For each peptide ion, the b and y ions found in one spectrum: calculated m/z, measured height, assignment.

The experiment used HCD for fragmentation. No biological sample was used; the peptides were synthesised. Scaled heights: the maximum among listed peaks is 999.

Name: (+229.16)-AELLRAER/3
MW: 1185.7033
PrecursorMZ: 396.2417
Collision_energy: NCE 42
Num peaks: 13
175.119 649 y1+
266.154 30 y4++
301.207 390 b1+
304.162 80 y2+
322.696 40 y5++
375.199 330 y3+
379.238 140 y6++
406.763 80 b5++
430.250 999 b2+
442.282 30 b6++
443.759 50 y7++
543.334 250 b3+
656.418 40 b4+

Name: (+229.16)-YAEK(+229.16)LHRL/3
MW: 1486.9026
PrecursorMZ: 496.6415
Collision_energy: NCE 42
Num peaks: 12
288.203 170 y2+
393.234 310 b1+
425.262 180 y3+
448.306 150 y5++
464.271 220 b2+
475.789 999 b4++
512.827 70 y6++
532.331 799 b5++
538.346 110 y4+
548.345 240 y7++
593.313 350 b3+
600.861 529 b6++

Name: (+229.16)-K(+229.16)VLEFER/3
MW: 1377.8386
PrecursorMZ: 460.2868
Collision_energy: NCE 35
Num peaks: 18
175.119 729 y1+
226.119 30 y3++
294.218 200 b1++
304.162 30 y2+
343.752 240 b2++
400.294 300 b3++
451.230 230 y3+
464.815 999 b4++
538.349 330 b5++
580.273 110 y4+
587.428 30 b1+
602.871 410 b6++
686.497 20 b2+
693.357 170 y5+
792.425 180 y6+
799.581 10 b3+
928.623 50 b4+
1075.692 10 b5+

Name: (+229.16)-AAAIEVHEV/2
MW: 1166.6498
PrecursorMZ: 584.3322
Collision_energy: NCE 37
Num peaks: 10
301.207 60 b1+
372.244 70 b2+
384.188 180 y3+
443.282 270 b3+
461.271 150 b7++
483.256 30 y4+
525.793 80 b8++
556.366 270 b4+
685.408 999 b5+
784.477 559 b6+

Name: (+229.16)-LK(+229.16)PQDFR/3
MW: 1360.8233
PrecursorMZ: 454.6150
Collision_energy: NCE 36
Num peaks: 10
175.119 150 y1+
322.187 999 y2+
343.254 60 b1+
350.760 160 b2++
463.315 70 b4++
510.295 20 y6++
520.829 769 b5++
594.363 30 b6++
662.326 70 y5+
700.512 10 b2+

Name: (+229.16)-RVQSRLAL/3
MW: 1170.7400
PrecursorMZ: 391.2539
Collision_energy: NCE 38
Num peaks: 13
132.102 999 y1+
193.639 434 b1++
203.139 391 y2+
307.203 261 b3++
350.719 348 b4++
386.271 87 b1+
428.769 130 b5++
472.324 130 y4+
485.340 304 b2+
559.356 608 y5+
687.415 391 y6+
700.430 130 b4+
786.483 217 y7+

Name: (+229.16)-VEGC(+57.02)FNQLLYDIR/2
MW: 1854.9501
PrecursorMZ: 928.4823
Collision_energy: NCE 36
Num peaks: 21
175.119 190 y1+
288.203 999 y2+
329.239 140 b1+
403.230 30 y3+
458.281 130 b2+
515.303 40 b3+
566.293 20 y4+
675.333 110 b4+
679.377 30 y5+
792.461 20 y6+
822.402 60 b5+
936.445 70 b6+
1034.563 20 y8+
1064.503 120 b7+
1177.587 70 b8+
1181.631 20 y9+
1290.671 40 b9+
1398.683 60 y11+
1527.726 50 y12+
1568.762 70 b11+
1681.846 10 b12+

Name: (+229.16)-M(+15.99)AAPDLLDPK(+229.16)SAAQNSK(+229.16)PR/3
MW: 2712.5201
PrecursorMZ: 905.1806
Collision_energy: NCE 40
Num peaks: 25
175.119 70 y1+
272.172 100 y2+
315.218 10 y3++
358.734 30 y4++
377.206 80 b1+
448.243 70 b2+
519.280 70 b3+
629.430 20 y3+
716.462 90 y4+
731.360 40 b5+
772.967 40 y10++
821.494 999 y11++
830.505 40 y5+
844.444 20 b6+
878.489 30 b13++
879.007 20 y12++
958.563 40 y6+
992.091 50 y14++
1029.600 60 y7+
1072.555 30 b8+
1098.131 40 y16++
1100.637 40 y8+
1169.168 20 y18++
1187.669 130 y9+
1641.980 60 y11+